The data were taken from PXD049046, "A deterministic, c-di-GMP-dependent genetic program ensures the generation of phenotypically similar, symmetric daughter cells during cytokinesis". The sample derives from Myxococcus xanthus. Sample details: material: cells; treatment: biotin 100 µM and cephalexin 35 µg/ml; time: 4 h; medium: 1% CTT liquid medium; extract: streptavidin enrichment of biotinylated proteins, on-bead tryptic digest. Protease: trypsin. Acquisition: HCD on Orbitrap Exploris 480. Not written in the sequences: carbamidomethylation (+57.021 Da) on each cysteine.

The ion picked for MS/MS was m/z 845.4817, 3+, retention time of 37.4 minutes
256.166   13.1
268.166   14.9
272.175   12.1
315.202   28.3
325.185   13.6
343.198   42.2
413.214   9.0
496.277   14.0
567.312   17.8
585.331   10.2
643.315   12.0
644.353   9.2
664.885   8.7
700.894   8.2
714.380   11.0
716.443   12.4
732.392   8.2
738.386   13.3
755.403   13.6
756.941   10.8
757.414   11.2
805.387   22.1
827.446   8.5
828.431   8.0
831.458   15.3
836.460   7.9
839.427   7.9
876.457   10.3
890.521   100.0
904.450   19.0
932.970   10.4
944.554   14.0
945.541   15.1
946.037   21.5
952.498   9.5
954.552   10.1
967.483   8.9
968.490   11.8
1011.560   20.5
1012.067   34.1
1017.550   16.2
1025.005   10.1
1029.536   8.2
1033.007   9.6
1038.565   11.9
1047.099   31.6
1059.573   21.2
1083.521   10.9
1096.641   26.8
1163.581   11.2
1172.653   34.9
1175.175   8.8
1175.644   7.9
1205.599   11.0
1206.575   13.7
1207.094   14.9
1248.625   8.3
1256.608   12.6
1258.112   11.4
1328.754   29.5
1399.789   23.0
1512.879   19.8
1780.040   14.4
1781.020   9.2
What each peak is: 716.443: y7, 831.458: y8, 944.554: y9, 1059.573: y10, 1172.653: y11, 1328.754: y13, 664.885: y13(2+), 1399.789: y14, 1512.879: y15, 756.941: y15(2+), 1780.040: y18, 890.521: y18(2+), 954.552: y19(2+), 1011.560: y20(2+), 1047.099: y21(2+), 1096.641: y22(2+), 343.198: b4, 755.403: b8, 945.541: y19-H2O(2+), 946.037: y19-NH3(2+), 1038.565: y21-NH3(2+), 325.185: b4-H2O, 738.386: b8-NH3, 315.202: a4, 256.166: int. VGV, 268.166: int. PAV, 413.214: int. VANQ, 1012.067: y20(2+) isotope
Call: SVGVVANQPAVLAGVLDIDASIKAAR - 99%
Modified residues: none
Calculated monoisotopic mass: 2533.4228 Da
Error: +0.2 ppm
Share of listed intensity explained: 61%
Bond coverage: 13 of 25
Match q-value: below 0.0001
Residues whose order the peaks leave open: S1-V4, P9-V11, G14-V15, A20-R26